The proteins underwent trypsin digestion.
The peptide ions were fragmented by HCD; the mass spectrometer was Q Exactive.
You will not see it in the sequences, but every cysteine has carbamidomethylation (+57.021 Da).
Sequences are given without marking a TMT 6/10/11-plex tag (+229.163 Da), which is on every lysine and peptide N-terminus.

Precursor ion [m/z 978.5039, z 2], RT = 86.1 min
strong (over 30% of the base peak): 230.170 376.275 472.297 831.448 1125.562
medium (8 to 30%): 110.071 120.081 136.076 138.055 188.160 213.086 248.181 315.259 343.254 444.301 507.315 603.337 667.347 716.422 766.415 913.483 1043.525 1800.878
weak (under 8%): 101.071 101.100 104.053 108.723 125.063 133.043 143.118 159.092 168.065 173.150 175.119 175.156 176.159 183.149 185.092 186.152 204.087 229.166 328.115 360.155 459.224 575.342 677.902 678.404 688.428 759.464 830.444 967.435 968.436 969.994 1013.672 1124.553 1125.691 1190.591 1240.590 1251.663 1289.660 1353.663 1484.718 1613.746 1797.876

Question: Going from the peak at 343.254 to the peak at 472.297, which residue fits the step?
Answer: The distance between the peaks is 129.043, which fits the residue mass of glutamate (E), 129.043.

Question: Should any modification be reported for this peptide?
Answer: Negative.

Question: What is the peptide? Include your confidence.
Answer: LEMLDPDFVCMK
Match confidence: 0.99

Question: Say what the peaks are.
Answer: 230.170: intact tag, 831.448: b5, 1125.562: y7, 472.297: b2, 376.275: y1, 603.337: b3, 343.254: b1, 667.347: y3, 913.483: y5, 315.259: a1, 1043.525: b7, 120.081: imm. F, 507.315: y2, 716.422: b4, 444.301: a2, 766.415: y4, 213.086: int(DP), 688.428: a4, 1240.590: y8, 360.155: int(PDF), 575.342: a3, 1353.663: y9, 1190.591: b8, 133.043: imm. C(cam), 1289.660: b9, 328.115: int(DPD), 185.092: int(DP-CO), 1613.746: y11, 104.053: imm. M, 459.224: int(PDFV), 1484.718: y10, 969.994: precursor-NH3++

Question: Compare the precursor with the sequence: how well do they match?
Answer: The calculated m/z is 978.5059, so the error is -2.0 ppm.

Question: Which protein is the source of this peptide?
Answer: Prosaposin (PSAP, I3JUC5), residues 484 to 495.